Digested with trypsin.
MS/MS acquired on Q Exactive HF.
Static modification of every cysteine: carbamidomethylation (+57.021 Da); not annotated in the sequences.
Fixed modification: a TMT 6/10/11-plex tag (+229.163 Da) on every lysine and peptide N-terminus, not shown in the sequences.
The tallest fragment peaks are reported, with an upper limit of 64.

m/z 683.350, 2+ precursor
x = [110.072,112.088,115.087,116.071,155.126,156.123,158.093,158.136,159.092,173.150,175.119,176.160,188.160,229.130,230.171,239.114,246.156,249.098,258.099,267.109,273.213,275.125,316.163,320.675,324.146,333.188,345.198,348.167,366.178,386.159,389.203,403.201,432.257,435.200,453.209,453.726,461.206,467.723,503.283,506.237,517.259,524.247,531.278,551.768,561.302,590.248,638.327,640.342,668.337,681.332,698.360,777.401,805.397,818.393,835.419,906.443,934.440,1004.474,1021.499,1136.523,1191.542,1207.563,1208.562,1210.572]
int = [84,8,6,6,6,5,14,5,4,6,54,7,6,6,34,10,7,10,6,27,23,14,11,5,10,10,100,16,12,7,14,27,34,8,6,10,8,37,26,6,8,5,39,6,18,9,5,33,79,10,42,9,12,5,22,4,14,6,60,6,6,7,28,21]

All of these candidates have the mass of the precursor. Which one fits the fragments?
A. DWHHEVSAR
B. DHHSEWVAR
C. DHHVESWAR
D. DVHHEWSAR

(A)
The counts of b and y ions that match are 16 for A, 4 for B, 5 for C and 6 for D.

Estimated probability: 0.99
Annotated peaks:
110.07  H immonium
112.09  R-NH3 immonium
158.09  y_1-NH3
159.09  W immonium
175.12  y_1
229.13  y_2-NH3
230.17  tag ion
239.11  internal-HE-CO
246.16  y_2
249.10  internal-HE-H2O
267.11  internal-HE
275.13  internal-HH
316.16  y_3-NH3
324.15  internal-WH
333.19  y_3
345.20  b_1
348.17  internal-HEV-H2O
366.18  internal-HEV
403.20  b_4++
432.26  y_4
453.21  internal-HEVS
461.21  internal-WHH
467.72  b_5++
503.28  a_2
517.26  b_6++
531.28  b_2
551.77  b_7-H2O++
561.30  y_5
590.25  internal-WHHE
640.34  a_3
668.34  b_3
681.33  y_6-NH3
698.36  y_6
777.40  a_4
805.40  b_4
818.39  y_7-NH3
835.42  y_7
906.44  a_5
934.44  b_5
1004.47  y_8-NH3
1021.50  y_8